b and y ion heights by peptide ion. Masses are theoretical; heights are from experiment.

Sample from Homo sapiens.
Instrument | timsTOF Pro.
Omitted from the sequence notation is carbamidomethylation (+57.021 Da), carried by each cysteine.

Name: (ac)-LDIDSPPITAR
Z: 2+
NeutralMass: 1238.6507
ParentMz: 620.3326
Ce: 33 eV
mz: [271.129, 347.204, 384.213, 460.288, 499.240, 557.341, 586.272, 654.393, 741.425, 856.452, 969.536, 1084.563]
abundance: [41, 21, 36, 30, 58, 64, 19, 89, 100, 78, 19, 45]
assignment: ["b2", "y3", "b3", "y4", "b4", "y5", "b5", "y6", "y7", "y8", "y9", "y10"]

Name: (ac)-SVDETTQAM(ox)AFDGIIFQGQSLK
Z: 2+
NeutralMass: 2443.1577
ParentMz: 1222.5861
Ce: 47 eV
mz: [473.188, 532.309, 574.235, 660.367, 675.283, 803.342, 807.436, 874.379, 920.520, 1021.414, 1090.625, 1205.652, 1352.721, 1641.831]
abundance: [44, 94, 100, 52, 59, 44, 76, 27, 82, 65, 51, 24, 26, 29]
assignment: ["b4", "y5", "b5", "y6", "b6", "b7", "y7", "b8", "y8", "b9", "y10", "y11", "y12", "y15"]

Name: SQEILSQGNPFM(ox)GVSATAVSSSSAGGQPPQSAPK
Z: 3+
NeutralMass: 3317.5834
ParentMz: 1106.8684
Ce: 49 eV
mz: [216.098, 315.203, 345.140, 402.235, 458.225, 571.309, 627.346, 658.341, 693.336, 724.399, 742.871, 778.389, 786.399, 843.421, 852.457, 907.948, 909.479, 957.464, 957.482, 966.500, 1037.537, 1124.569, 1181.571, 1298.634, 1374.648, 1385.666, 1484.734, 1504.710, 1555.771]
abundance: [25, 31, 53, 57, 59, 48, 23, 48, 13, 100, 52, 43, 14, 48, 58, 75, 43, 52, 10, 82, 39, 59, 24, 22, 28, 25, 31, 26, 43]
assignment: ["b2", "y3", "b3", "y4", "b4", "b5", "y6", "b6", "y15++", "y7", "y16++", "y17++", "b7", "b8", "y8", "y20++", "y9", "b9", "y21++", "y10", "y11", "y12", "y25++", "y14", "y29++", "y15", "y16", "b14", "y17"]

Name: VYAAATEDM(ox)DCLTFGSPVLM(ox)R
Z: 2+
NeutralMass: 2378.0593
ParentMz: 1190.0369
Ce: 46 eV
mz: [263.139, 322.154, 405.213, 435.238, 476.250, 577.298, 631.360, 706.341, 718.392, 775.413, 821.368, 922.482, 968.403, 1023.529, 1083.430, 1136.613, 1243.461, 1356.545, 1673.733]
abundance: [52, 58, 34, 45, 100, 23, 47, 11, 54, 77, 9, 51, 25, 39, 45, 19, 38, 10, 25]
assignment: ["b2", "y2", "b4", "y3", "b5", "b6", "y5", "b7", "y6", "y7", "b8", "y8", "b9", "y9", "b10", "y10", "b11", "b12", "y14"]

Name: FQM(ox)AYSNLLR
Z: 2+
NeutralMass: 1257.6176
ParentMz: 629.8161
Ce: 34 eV
mz: [276.134, 288.203, 401.287, 423.170, 494.207, 515.330, 602.362, 657.270, 744.302, 765.425, 836.462, 858.345, 971.429, 983.498, 1111.556]
abundance: [19, 16, 13, 32, 13, 24, 53, 1, 5, 65, 100, 4, 6, 43, 2]
assignment: ["b2", "y2", "y3", "b3", "b4", "y4", "y5", "b5", "b6", "y6", "y7", "b7", "b8", "y8", "y9"]

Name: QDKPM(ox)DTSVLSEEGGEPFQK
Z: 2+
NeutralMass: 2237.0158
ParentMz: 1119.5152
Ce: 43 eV
mz: [519.293, 616.276, 705.357, 731.303, 762.378, 919.383, 1020.463, 1107.495]
abundance: [100, 40, 22, 27, 27, 36, 11, 37]
assignment: ["y4", "b5", "y6", "b6", "y7", "b8", "y9", "y10"]

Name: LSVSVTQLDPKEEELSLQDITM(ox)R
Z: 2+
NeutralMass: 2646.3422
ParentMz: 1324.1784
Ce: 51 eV
mz: [423.202, 536.286, 715.398, 892.456, 943.509, 979.488, 1704.847]
abundance: [48, 22, 100, 92, 76, 84, 94]
assignment: ["y3", "y4", "b7", "y7", "b9", "y8", "y14"]

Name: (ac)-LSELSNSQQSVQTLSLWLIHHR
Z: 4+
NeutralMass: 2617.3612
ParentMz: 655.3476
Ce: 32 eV
mz: [225.122, 243.134, 312.178, 338.206, 372.177, 431.246, 449.237, 485.261, 531.304, 562.321, 572.293, 587.846, 638.370, 675.405, 686.336, 702.399, 751.933, 773.368, 795.449, 859.478, 861.484, 967.024, 974.568, 1061.600, 1174.684, 1188.625, 1275.732]
abundance: [21, 64, 38, 48, 35, 58, 72, 59, 18, 26, 53, 65, 58, 62, 33, 75, 62, 8, 100, 25, 44, 40, 31, 33, 18, 17, 41]
assignment: ["y3++", "b2", "y2", "y5++", "b3", "y6++", "y3", "b4", "y8++", "y4", "b5", "y9++", "y10++", "y5", "b6", "y11++", "y12++", "b7", "y13++", "y14++", "y6", "y16++", "y7", "y8", "y9", "y20++", "y10"]

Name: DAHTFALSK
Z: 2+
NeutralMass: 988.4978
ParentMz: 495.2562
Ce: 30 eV
mz: [234.145, 324.130, 347.229, 418.266, 425.178, 565.334, 572.246, 643.283, 666.382, 756.367, 803.441, 843.400, 874.478]
abundance: [54, 46, 14, 52, 66, 42, 18, 100, 21, 19, 34, 4, 36]
assignment: ["y2", "b3", "y3", "y4", "b4", "y5", "b5", "b6", "y6", "b7", "y7", "b8", "y8"]

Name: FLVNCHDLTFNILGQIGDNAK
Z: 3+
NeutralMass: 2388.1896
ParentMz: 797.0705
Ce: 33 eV
mz: [261.160, 332.193, 360.228, 373.196, 447.220, 458.248, 500.239, 504.241, 514.790, 550.763, 617.325, 624.298, 681.319, 737.861, 745.384, 794.403, 802.405, 822.914, 886.943, 915.489, 943.485, 958.470, 999.472, 1015.492, 1028.573, 1065.026, 1100.519, 1121.568, 1142.616, 1289.685, 1361.631, 1474.715]
abundance: [14, 40, 15, 43, 30, 49, 41, 67, 30, 27, 81, 75, 64, 41, 100, 33, 97, 58, 19, 41, 25, 29, 47, 43, 16, 7, 12, 40, 26, 18, 6, 25]
assignment: ["b2", "y3", "b3", "y7++", "y4", "y9++", "b8++", "y5", "y10++", "b9++", "y6", "b10++", "b11++", "b12++", "y7", "b13++", "y8", "b14++", "b15++", "y9", "b16++", "y17++", "b8", "y18++", "y10", "y19++", "b9", "y20++", "y11", "y12", "b11", "b12"]

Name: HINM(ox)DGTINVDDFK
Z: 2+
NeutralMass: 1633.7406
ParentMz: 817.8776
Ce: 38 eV
mz: [251.150, 294.181, 365.193, 409.208, 512.229, 524.235, 623.304, 627.255, 684.277, 737.346, 785.325, 850.430, 898.409, 951.478, 1008.500, 1012.452, 1111.520, 1123.527, 1226.547, 1270.562, 1341.574, 1384.605, 1488.642, 1497.689]
abundance: [48, 78, 18, 100, 32, 84, 52, 44, 30, 60, 23, 5, 17, 21, 25, 19, 5, 32, 12, 12, 20, 43, 16, 11]
assignment: ["b2", "y2", "b3", "y3", "b4", "y4", "y5", "b5", "b6", "y6", "b7", "y7", "b8", "y8", "y9", "b9", "b10", "y10", "b11", "y11", "b12", "y12", "b13", "y13"]

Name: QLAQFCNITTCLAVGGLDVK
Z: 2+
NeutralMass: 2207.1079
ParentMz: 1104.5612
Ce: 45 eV
mz: [242.150, 246.181, 313.187, 361.208, 441.246, 474.292, 531.314, 588.314, 588.335, 687.404, 748.345, 758.441, 862.388, 871.525, 975.472, 1031.555, 1076.519, 1132.603, 1233.651, 1337.598, 1346.735, 1460.778, 1521.719, 1620.787, 1620.808]
abundance: [14, 38, 24, 39, 27, 26, 34, 32, 100, 25, 15, 41, 12, 34, 18, 29, 10, 9, 27, 21, 9, 11, 35, 12, 9]
assignment: ["b2", "y2", "b3", "y3", "b4", "y4", "y5", "b5", "y6", "y7", "b6", "y8", "b7", "y9", "b8", "y10", "b9", "y11", "y12", "b11", "y13", "y14", "b13", "b14", "y15"]